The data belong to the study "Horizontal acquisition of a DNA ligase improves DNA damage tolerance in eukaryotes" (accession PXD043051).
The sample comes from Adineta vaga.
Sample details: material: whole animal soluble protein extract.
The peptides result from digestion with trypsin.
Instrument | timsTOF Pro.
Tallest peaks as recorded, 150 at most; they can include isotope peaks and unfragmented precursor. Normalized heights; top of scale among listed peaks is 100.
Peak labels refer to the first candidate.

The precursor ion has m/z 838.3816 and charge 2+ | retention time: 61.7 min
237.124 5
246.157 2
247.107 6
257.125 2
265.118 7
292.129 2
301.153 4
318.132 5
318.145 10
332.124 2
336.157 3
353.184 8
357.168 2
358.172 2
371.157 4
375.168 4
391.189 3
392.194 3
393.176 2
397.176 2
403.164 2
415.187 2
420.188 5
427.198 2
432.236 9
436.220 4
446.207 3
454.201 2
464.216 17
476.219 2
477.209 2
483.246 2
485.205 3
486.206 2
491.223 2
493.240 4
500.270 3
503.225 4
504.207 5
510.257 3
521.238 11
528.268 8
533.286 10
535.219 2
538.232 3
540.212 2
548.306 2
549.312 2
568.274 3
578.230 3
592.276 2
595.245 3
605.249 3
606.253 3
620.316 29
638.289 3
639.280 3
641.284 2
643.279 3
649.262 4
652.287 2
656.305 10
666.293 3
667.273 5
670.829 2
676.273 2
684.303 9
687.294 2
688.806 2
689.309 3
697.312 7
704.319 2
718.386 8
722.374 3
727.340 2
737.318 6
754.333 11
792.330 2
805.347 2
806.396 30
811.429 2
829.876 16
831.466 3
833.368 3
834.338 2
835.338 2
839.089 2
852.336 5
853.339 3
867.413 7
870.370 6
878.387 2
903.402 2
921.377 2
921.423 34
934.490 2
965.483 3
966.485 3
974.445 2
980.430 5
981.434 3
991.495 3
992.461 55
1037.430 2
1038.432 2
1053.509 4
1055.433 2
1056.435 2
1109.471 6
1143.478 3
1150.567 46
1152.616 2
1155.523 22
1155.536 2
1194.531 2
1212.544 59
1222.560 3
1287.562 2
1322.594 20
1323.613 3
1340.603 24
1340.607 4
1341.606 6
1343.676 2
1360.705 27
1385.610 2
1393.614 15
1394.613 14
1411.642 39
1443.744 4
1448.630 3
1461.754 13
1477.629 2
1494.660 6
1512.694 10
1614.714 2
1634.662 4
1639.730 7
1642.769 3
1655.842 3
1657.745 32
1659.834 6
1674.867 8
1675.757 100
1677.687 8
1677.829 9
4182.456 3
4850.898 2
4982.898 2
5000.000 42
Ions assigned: 1675.757 precursor, 1212.544 y10, 992.461 y8, 1411.642 y12, 921.423 y7, 806.396 y6, 620.316 y5, 1340.603 y11, 1155.523 y9, 1322.594 y11-H2O, 464.216 b4, 829.876 precursor-NH3²⁺, 521.238 b5, 533.286 y4, 318.145 b3-H2O, 1512.694 y13, 656.305 a6, 684.303 b6, 432.236 y3, 265.118 b2, 697.312 y12-H2O²⁺, 1341.606 y11 isotope, 247.107 b2-H2O, 870.370 b8, 504.207 b5-NH3, 420.188 internal AQGY, 667.273 b6-NH3, 237.124 a2, 503.225 b5-H2O, 301.153 internal TAQ, 436.220 a4, 375.168 internal WST, 493.240 a5, 666.293 b6-H2O, 336.157 b3, 446.207 b4-H2O, 1143.478 b10, 257.125 internal AQG, 358.172 internal TAQG, 246.157 y2, 292.129 internal GYA, 974.445 y8-H2O, 1194.531 y10-H2O
What it could be:
* YTAQGYADWSTWAR (confidence 0.99)
Modified residues: none
Theoretical neutral mass: 1674.7427 Da
Precursor error: +3.6 ppm
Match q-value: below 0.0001
Residues whose order the peaks leave open: A13-R14